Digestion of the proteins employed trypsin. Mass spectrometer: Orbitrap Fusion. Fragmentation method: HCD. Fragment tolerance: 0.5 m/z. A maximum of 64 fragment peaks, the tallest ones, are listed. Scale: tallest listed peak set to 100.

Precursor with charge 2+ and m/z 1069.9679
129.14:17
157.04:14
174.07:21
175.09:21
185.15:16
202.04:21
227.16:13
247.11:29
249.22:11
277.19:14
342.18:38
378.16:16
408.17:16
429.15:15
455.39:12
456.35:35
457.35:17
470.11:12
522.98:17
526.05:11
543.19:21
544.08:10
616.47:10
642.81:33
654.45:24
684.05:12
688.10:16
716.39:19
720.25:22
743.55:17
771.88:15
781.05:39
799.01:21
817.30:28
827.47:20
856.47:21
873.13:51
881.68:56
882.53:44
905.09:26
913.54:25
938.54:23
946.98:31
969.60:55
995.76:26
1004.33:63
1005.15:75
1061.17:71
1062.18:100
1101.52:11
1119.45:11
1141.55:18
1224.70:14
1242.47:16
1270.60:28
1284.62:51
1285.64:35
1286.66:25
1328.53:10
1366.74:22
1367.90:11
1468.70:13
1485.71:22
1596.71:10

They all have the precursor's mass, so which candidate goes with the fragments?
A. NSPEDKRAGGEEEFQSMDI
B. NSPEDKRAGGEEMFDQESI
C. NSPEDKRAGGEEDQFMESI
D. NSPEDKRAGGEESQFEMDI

Pick D, NSPEDKRAGGEESQFEMDI. Count of matched b and y ions: 15 for A, 11 for B, 11 for C and 19 for D.

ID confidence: very high, 99%
Interpreted peaks: 247.11 (y2+); 378.16 (y3+); 654.45 (y5+); 1468.70 (y13+); 1596.71 (y14+); 799.01 (y14++); 856.47 (y15++); 969.60 (y17++); 202.04 (b2+); 543.19 (b5+); 827.47 (b7+); 1141.55 (b11+); 1270.60 (b12+); 1485.71 (b14+); 743.55 (b14++); 946.98 (b17++); 185.15 (b2-NH3+); 526.05 (b5-NH3+); 938.54 (b9-NH3+); 174.07 (a2+); 1004.33 (b18++ or y18-H2O++); 1061.17 (precursor-H2O++)